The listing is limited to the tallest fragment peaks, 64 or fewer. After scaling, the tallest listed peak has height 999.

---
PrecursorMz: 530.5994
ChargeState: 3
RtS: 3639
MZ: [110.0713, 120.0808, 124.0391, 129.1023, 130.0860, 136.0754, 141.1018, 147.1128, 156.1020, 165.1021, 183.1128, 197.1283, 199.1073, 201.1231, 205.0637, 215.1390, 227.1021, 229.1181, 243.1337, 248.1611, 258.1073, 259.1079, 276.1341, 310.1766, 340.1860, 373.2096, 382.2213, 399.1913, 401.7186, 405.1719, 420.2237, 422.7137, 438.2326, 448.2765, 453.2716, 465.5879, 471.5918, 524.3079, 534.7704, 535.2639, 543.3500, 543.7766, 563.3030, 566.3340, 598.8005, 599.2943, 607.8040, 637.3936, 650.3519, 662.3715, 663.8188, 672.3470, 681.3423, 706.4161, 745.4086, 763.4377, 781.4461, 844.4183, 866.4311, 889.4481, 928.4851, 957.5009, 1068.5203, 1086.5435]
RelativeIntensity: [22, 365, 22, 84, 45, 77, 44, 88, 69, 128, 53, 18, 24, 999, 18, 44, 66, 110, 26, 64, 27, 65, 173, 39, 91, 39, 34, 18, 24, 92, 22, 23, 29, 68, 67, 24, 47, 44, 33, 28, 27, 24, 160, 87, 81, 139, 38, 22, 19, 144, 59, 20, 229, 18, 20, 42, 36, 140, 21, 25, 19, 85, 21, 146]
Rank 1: DIFQEIYDKQYK [confident]
Formula: C74H108N16O23 | Mass error: -0.6 ppm | Intensity explained: 64% | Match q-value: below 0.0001 | Species: Bos taurus | Measured neutral mass: 1588.776 Da
Identified fragments: {"120.0808": "F immonium", "129.1023": "y(1)-H2O", "130.0860": "y(1)-NH3", "136.0754": "Y immonium", "147.1128": "y(1)", "201.1231": "a(2)", "215.1390": "int(EI-CO)", "229.1181": "b(2)", "243.1337": "int(EI)", "258.1073": "int(QE)", "276.1341": "int(FQ)", "310.1766": "y(2)", "420.2237": "y(3)-H2O", "422.7137": "y(6)²⁺", "438.2326": "y(3)", "534.7704": "y(8)-H2O²⁺", "535.2639": "y(8)-NH3²⁺", "543.7766": "y(8)²⁺", "566.3340": "y(4)", "598.8005": "y(9)-H2O²⁺", "599.2943": "y(9)-NH3²⁺", "607.8040": "y(9)²⁺", "681.3423": "y(10)²⁺", "844.4183": "y(6)", "957.5009": "y(7)", "1068.5203": "y(8)-H2O", "1086.5435": "y(8)"}

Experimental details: Species of origin: Bos taurus. Sample conditions: strain: German Holstein; material: kidney cortex and medulla; medium: total mixed ration, 15% crude protein. For digestion, trypsin was used. Instrument | Q Exactive HF.